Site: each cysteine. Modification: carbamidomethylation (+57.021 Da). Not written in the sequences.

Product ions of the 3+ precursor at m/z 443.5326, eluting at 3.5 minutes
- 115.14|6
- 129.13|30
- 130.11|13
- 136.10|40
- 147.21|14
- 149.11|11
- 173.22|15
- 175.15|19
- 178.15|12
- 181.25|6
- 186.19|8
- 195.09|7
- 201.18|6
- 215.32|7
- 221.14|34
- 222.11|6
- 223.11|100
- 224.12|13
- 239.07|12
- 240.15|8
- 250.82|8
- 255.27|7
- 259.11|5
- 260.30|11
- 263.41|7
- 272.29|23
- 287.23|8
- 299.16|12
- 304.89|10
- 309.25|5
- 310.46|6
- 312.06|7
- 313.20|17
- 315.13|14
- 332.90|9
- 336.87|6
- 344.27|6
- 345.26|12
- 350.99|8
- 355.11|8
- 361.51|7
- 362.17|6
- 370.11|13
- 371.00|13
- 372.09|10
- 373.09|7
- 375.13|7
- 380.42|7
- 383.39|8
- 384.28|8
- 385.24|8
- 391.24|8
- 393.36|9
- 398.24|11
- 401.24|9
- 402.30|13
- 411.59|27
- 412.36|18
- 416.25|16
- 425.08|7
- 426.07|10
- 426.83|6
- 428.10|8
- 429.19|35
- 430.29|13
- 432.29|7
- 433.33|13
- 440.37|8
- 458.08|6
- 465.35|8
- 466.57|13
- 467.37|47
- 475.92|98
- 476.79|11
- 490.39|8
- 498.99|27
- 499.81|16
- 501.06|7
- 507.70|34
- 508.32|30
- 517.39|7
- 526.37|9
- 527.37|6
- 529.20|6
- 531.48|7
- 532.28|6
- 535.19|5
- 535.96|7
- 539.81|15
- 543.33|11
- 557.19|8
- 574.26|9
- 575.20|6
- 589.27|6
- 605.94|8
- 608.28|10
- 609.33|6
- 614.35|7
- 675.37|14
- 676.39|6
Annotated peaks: y1 175.15, y5 2+ 345.26, y6 2+ 402.30, y7 2+ 475.92, y8 2+ 539.81, y2-H2O 313.20, y4-H2O 574.26, a2 223.11, imm Y 136.10
Best candidate: SYQM[Oxidation]NPM[Oxidation]NRR, probability 0.98
Mods: oxidation on M4 and oxidation on M7
Elemental formula: C52H85N19O18S2
Theoretical neutral mass: 1327.5761 Da
Matched intensity: 24%
Measured neutral mass: 1327.576 Da

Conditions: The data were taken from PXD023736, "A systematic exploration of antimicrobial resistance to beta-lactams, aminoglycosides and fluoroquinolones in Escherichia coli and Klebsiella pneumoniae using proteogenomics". Sample: Escherichia coli. Sample details: material: cell pellet; medium: Mueller-Hinton II broth; time: overnight culture. The proteins had been digested by trypsin. MS instrument: Orbitrap Fusion Lumos | fragmentation: HCD. Fragment m/z values are accurate only to about 0.5.